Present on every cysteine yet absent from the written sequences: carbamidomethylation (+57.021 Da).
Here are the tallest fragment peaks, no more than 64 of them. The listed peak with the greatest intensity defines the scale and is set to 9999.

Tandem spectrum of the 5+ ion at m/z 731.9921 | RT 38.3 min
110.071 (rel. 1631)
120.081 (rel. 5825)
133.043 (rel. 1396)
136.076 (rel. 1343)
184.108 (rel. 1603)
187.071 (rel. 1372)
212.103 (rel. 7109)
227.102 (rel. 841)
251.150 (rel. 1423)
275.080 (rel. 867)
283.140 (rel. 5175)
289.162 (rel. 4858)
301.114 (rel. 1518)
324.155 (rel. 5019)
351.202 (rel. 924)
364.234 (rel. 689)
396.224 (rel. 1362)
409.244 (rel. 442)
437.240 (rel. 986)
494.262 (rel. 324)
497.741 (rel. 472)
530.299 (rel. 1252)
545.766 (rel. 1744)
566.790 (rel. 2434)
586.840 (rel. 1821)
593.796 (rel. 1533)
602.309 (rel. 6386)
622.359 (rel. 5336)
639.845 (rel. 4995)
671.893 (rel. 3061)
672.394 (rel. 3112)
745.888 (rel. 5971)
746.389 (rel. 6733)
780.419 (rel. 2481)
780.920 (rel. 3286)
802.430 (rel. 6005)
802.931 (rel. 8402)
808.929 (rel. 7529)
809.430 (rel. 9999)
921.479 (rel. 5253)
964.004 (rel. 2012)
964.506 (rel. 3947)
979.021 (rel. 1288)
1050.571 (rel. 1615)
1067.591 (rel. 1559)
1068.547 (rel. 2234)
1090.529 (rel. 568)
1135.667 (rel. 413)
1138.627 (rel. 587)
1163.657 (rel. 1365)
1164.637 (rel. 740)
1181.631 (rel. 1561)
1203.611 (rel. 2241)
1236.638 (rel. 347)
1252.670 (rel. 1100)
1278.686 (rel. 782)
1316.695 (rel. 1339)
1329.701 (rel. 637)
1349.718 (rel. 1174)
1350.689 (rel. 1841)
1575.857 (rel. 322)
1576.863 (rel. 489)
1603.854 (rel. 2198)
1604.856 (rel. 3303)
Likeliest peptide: LTNLNVDRNHLEALPPEIGGCVALSVLSLRDNR [90%]
Mods: only the fixed ones | Elemental formula: C156H263N49O50S | Mass error: -0.6 ppm | Explained intensity: 60% | Backbone bonds with an ion: 11 of 32 | Species: Homo sapiens | Measured neutral mass: 3654.924 Da | Order taken from the database: T2-A13, P15-E17, G20-C21, S25-D31, N32-R33
Labelled peaks:
289.162	y(2)
530.299	y(9)(2+)
586.840	y(10)(2+)
622.359	y(11)(2+)
671.893	y(12)(2+)
780.419	y(14)(2+)
808.929	y(15)(2+)
1181.631	y(32)(3+)
745.888	b(13)(2+)
1603.854	b(14)
802.430	b(14)(2+)
964.004	b(17)(2+)
921.479	y(17)-NH3(2+)
1575.857	a(14)
275.080	int(GGC)
324.155	int(PPE)
437.240	int(LPPE)
494.262	int(PPEIG)
110.071	H immonium
133.043	C(cam) immonium
672.394	y(12)(2+) M+1
746.389	b(13)(2+) M+1
780.920	y(14)(2+) M+1
802.931	b(14)(2+) M+1
809.430	y(15)(2+) M+1
964.506	b(17)(2+) M+1
1576.863	a(14) M+1
1604.856	b(14) M+1

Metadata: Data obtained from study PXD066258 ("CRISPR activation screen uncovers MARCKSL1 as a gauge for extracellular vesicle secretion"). The sample material stems from Homo sapiens. Protease: trypsin. Precursor fragmentation: HCD.